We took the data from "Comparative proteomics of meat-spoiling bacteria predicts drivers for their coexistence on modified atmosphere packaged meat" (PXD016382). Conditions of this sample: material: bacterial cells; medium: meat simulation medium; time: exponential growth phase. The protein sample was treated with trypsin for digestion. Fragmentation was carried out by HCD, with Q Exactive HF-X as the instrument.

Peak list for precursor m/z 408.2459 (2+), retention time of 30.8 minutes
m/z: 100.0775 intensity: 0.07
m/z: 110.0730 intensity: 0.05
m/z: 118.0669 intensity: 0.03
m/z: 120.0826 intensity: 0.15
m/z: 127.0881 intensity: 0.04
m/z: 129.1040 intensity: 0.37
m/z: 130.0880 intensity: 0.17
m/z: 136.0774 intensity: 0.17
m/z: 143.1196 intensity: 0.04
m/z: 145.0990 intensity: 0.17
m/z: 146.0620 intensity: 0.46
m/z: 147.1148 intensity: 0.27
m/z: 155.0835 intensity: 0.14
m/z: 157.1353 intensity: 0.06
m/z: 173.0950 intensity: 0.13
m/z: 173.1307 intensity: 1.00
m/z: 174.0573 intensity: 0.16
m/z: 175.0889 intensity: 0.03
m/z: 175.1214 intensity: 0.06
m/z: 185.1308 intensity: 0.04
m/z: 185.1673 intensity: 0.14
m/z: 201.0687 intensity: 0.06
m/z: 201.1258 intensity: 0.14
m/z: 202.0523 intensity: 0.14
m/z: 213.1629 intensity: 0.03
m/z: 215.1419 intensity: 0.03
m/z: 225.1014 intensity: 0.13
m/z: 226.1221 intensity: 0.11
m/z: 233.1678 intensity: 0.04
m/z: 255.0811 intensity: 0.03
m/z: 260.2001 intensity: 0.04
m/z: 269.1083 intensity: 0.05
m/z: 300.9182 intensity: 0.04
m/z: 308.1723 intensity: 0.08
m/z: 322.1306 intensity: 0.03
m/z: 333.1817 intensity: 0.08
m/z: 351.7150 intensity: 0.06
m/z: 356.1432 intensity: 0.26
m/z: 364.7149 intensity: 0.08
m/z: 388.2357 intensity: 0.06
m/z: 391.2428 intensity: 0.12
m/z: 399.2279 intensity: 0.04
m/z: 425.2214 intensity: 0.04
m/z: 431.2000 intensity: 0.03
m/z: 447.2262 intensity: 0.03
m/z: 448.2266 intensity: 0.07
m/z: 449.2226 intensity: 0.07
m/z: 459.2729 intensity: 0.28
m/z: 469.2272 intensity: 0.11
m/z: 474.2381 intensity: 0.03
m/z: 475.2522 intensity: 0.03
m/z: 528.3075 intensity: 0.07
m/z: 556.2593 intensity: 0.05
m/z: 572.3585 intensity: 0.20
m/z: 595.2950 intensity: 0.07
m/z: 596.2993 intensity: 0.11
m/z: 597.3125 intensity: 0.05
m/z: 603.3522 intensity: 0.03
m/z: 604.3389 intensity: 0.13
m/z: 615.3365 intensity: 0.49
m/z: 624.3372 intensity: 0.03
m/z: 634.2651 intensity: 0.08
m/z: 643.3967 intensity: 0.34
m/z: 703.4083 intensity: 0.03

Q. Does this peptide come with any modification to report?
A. No modification to report.

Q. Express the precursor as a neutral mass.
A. Computed: 814.477 Da. Method: (m/z − 1.00728) × 2.

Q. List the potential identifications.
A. ATALANVR
Est. probability: 99%
Other contenders: none

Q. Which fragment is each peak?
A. 145.0990 [a2+]; 155.0835 [b2-H2O+]; 173.0950 [b2+]; 175.1214 [y1+]; 226.1221 [b3-H2O+]; 388.2357 [y3+]; 459.2729 [y4+]; 572.3585 [y5+]; 624.3372 [b7-NH3+]; 643.3967 [y6+]
Probably co-isolated: SLSHMLK [z=2] - 147.1148 [y1+]; 201.1258 [b2+]; 260.2001 [y2+]; 391.2428 [y3+]; 425.2214 [b4+]; 556.2593 [b5+]; 615.3365 [y5+]